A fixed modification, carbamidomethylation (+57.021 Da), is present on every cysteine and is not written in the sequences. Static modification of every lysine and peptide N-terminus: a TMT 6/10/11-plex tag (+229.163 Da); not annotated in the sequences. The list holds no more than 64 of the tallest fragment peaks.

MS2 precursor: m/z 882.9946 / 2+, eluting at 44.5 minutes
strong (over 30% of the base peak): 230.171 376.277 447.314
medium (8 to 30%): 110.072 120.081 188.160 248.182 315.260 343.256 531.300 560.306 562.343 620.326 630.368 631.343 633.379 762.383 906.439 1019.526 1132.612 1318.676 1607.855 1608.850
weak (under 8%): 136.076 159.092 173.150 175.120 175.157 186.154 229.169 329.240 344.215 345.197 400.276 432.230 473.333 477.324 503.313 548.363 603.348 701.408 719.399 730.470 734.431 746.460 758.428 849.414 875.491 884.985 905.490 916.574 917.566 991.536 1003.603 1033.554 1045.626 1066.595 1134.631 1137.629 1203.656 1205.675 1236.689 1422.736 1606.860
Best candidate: IGCAMSGLIADAK
Estimated confidence: 99%
Next best: none found
PTMs: only the fixed ones
Mass error: +3.8 ppm
Explained intensity: 59%
Cleavages seen: 12 of 12
Protein: Proteasome subunit alpha type-5 (PSMA5, P28066)
Residues: 74-86
Species: Homo sapiens
Neutral mass: 1763.975 Da
Peptide ends: one end was not made by the enzyme
Order not shown by the fragments: none
Explained peaks: 376.277 y1; 447.314 y2; 562.343 y3; 633.379 y4; 746.460 y5; 916.574 y7; 1003.603 y8; 1134.631 y9; 1205.675 y10; 603.348 y10²⁺; 1422.736 y12; 343.256 b1; 400.276 b2; 560.306 b3; 631.343 b4; 762.383 b5; 849.414 b6; 906.439 b7; 1019.526 b8; 1132.612 b9; 1203.656 b10; 1318.676 b11; 315.260 a1; 991.536 a8; 230.171 whole tag

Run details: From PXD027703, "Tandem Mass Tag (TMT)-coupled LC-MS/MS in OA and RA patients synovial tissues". Taxonomy: Homo sapiens. Sample details: run type: fraction series; material: synovial tissue; mixed groups: rheumatoid arthritis pools and osteoarthritis pools; extract: high pH reversed-phase peptide fraction. The protein sample was treated with trypsin for digestion. MS/MS on Q Exactive, fragmentation by HCD.